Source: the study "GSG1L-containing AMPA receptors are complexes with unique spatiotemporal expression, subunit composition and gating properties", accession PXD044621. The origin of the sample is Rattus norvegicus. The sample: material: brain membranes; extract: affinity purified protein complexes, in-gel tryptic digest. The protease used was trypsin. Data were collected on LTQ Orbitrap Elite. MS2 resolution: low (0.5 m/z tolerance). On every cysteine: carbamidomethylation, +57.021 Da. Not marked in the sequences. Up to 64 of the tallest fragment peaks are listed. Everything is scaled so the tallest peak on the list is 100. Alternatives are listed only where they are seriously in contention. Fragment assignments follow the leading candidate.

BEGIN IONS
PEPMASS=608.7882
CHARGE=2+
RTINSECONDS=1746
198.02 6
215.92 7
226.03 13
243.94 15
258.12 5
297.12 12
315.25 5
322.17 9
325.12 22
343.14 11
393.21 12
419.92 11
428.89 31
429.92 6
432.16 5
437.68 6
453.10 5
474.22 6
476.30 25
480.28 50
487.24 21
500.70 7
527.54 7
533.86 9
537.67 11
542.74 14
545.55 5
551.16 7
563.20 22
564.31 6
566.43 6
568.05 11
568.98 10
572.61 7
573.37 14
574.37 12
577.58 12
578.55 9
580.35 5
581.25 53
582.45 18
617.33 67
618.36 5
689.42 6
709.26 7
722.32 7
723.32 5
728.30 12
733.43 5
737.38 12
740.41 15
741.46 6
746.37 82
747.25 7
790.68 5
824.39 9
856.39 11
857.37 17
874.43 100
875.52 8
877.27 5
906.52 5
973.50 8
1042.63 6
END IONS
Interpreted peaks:
* 322.17 = y2 +FR
* 393.21 = y3 +A
* 480.28 = y4 +S
* 617.33 = y5 +H
* 746.37 = y6 +E
* 874.43 = y7 +Q
* 437.68 = y7^2+
* 973.50 = y8 +V
* 487.24 = y8^2+
* 343.14 = b3 +[+27.9949]-NTV
* 737.38 = b6 +QEH
* 824.39 = b7 +S
* 856.39 = y7-18
* 857.37 = y7-17
* 428.89 = y7-18^2+
* 226.03 = b2-18
* 325.12 = b3-18
* 315.25 = a3
* 618.36 = y5 13C
* 747.25 = y6 13C
* 875.52 = y7 13C
Matches:
- [+27.9949]-NTVQEHSAFR - probable, 85%
- another sequence or form - unlikely, 15%
Modifications: formylation on the N-terminus; Molecular formula: C51H77N17O18; Explained intensity: 54%; Bonds covered: 7 of 9; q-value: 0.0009; Protein match: Glutamate receptor 3 (Gria3, P19492); Protein positions: 37-46; Observed mass: 1215.562 Da; Residues whose order the peaks leave open: N1-T2, F9-R10